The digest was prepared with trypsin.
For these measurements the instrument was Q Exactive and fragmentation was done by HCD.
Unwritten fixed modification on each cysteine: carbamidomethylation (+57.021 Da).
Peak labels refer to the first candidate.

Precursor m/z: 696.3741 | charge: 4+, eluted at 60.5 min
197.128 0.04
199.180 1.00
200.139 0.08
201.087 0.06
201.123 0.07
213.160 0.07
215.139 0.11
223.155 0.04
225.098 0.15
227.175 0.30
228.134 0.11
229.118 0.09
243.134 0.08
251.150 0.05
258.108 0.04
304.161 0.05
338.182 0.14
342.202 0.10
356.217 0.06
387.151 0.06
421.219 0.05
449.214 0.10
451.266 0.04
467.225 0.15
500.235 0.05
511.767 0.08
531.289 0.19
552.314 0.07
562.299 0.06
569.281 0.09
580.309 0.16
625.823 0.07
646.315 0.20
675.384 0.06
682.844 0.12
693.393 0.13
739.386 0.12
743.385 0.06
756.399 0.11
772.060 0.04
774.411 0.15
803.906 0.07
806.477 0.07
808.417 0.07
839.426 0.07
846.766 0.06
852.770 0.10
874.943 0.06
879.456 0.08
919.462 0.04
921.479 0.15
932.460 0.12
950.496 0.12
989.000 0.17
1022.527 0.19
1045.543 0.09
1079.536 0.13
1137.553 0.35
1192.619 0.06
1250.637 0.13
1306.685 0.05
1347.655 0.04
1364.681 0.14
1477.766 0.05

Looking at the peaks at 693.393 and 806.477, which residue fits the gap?
The match is leucine or isoleucine (L/I): gap 113.084, residue mass 113.084.

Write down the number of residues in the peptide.
24 residues.

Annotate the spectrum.
y2 +ER 304.16; y4 +QV 531.29; y5 +D 646.32; y6 +K 774.41; y7 +F 921.48; y8 +T 1022.53; y8^2 511.77; y9 +D 1137.55; y9^2 569.28; y10 +I 1250.64; y10^2 625.82; y11 +N 1364.68; y11^2 682.84; y12 +L 1477.77; y12^2 739.39; y13^2 +E 803.91; y14^2 +A 839.43; y15^2 +A 874.94; y16^2 +D 932.46; y17^2 +I 989.00; y18^2 +I 1045.54; y20^3 +SH 772.06; y22^3 +EI 852.77; b2 +LI 227.18; b3 +E 356.22; b6 +ISH 693.39; b7 +I 806.48; y6-H2O 756.40; y11-NH3 1347.66; b6-H2O 675.38; a2 199.18; internal-LN-CO 200.14; internal-AE 201.09; internal-IS 201.12; internal-IE-CO 215.14; internal-HI-CO 223.16; internal-SH 225.10; internal-LN 228.13; internal-ID 229.12; internal-IE 243.13; internal-HI 251.15; internal-DAA 258.11; internal-ISH 338.18; internal-IID 342.20; internal-DAAE 387.15; internal-ISHI 451.27; internal-EISH 467.23

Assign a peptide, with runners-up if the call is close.
LIEISHIIDAAELNIDTFKDQVER, probability 0.99

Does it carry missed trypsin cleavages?
1 missed: after K19.

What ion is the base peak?
You are looking at a2 at m/z 199.180, which corresponds to the first 2 residues (LI), charge 1+, minus CO.

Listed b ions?
b2, b3, b6 and b7.

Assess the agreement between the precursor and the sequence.
Using the theoretical m/z of 696.3710, one obtains an error of +4.5 ppm.